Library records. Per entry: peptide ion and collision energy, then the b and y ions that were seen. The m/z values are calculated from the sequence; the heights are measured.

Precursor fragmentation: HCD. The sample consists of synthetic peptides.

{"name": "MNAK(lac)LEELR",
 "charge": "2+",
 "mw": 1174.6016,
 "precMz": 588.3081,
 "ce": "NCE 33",
 "masses": [1044.568, 930.525, 859.488, 659.372, 546.288, 417.246, 317.128, 288.203, 246.091, 175.119],
 "heights": [26, 56, 34, 75, 31, 16, 21, 25, 31, 100],
 "annotation": ["y8", "y7", "y6", "y5", "y4", "y3", "b3", "y2", "b2", "y1"]}

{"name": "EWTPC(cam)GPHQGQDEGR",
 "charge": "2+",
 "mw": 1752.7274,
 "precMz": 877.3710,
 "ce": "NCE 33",
 "masses": [1438.613, 1337.565, 1240.512, 1080.482, 1023.460, 926.407, 789.349, 719.810, 669.286, 661.290, 620.760, 540.745, 512.234, 476.210, 463.707, 361.183, 316.129, 232.140, 175.119],
 "heights": [5, 67, 12, 28, 22, 9, 16, 25, 100, 26, 14, 17, 5, 6, 3, 27, 18, 13, 9],
 "annotation": ["y13", "y12", "y11", "y10", "y9", "y8", "y7", "y13^2+", "y12^2+", "y6", "y11^2+", "y10^2+", "y9^2+", "y4", "y8^2+", "y3", "b2", "y2", "y1"]}

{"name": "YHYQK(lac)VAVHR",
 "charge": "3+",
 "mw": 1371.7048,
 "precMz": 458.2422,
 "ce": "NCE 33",
 "masses": [792.367, 781.468, 592.251, 581.352, 482.283, 464.193, 446.222, 411.246, 396.687, 312.178, 301.130, 241.645, 206.127, 175.119, 156.593],
 "heights": [20, 14, 26, 40, 100, 32, 10, 33, 8, 32, 65, 3, 2, 60, 6],
 "annotation": ["b5", "y6", "b4", "y5", "y4", "b3", "b6^2+", "y3", "b5^2+", "y2", "b2", "y4^2+", "y3^2+", "y1", "y2^2+"]}

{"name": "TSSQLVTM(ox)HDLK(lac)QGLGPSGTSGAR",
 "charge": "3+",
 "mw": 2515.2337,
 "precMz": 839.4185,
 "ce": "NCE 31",
 "masses": [1652.835, 1614.779, 1515.776, 1429.699, 1287.665, 1229.583, 1116.499, 1087.549, 1000.497, 959.490, 950.963, 902.469, 900.439, 807.893, 789.385, 779.383, 758.392, 732.363, 717.378, 715.353, 644.336, 635.311, 616.330, 615.295, 544.278, 517.262, 501.240, 404.178, 395.196, 390.210, 366.685, 318.159, 303.178, 276.119, 246.156, 189.087, 175.119],
 "heights": [2, 2, 2, 1, 4, 4, 1, 14, 7, 38, 1, 24, 3, 15, 100, 29, 3, 76, 7, 11, 2, 26, 6, 10, 7, 10, 1, 7, 3, 14, 7, 2, 6, 2, 11, 27, 89],
 "annotation": ["y16", "b14", "y15", "b12", "y13", "b11", "b10", "y12", "y19^2+", "y11", "y18^2+", "y10", "y17^2+", "b14^2+", "y9", "b13^2+", "y15^2+", "y8", "b7", "b12^2+", "y13^2+", "y7", "b6", "b11^2+", "y12^2+", "b5", "b9^2+", "b4", "y9^2+", "y4", "y8^2+", "y7^2+", "y3", "b3", "y2", "b2", "y1"]}

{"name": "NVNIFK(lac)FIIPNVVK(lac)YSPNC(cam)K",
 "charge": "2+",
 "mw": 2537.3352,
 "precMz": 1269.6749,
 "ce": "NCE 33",
 "masses": [1161.667, 1048.583, 935.499, 788.430, 588.314, 441.246, 328.162, 214.119, 147.113],
 "heights": [4, 12, 23, 26, 24, 57, 100, 84, 6],
 "annotation": ["b9", "b8", "b7", "b6", "b5", "b4", "b3", "b2", "y1"]}